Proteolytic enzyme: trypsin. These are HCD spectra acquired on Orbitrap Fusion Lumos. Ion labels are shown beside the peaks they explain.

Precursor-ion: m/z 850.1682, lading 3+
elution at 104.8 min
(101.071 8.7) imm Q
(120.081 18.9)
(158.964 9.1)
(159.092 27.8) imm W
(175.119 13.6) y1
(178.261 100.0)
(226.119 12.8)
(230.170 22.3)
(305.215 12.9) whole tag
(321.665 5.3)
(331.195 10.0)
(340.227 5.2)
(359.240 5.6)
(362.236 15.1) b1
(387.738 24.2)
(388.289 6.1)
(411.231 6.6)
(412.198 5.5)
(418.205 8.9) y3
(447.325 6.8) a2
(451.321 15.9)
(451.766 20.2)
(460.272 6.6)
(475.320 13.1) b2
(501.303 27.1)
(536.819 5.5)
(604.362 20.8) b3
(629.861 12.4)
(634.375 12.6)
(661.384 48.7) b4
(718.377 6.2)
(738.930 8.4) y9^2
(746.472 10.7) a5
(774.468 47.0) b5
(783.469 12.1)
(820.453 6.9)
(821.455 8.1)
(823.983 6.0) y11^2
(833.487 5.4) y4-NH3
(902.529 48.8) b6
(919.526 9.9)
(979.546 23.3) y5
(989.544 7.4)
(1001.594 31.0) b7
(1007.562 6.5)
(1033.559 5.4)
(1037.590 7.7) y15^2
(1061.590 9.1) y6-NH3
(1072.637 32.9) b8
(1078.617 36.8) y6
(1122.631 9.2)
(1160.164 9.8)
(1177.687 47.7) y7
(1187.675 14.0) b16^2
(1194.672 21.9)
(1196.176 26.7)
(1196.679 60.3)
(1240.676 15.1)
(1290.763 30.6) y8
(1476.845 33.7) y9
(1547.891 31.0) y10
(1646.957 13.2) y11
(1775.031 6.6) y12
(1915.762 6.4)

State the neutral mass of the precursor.
Take the m/z, subtract 1.00728, multiply what remains by 3, and you get 2547.483 Da.

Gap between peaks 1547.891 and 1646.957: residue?
The gap amounts to 99.066; the matching residue is valine (V) at residue mass 99.068.

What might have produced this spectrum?
#1 (+304.21)-GLEGLQVAWLVVEK(+304.21)NER (confidence 99%)

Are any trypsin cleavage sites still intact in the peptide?
missed=1; after K14.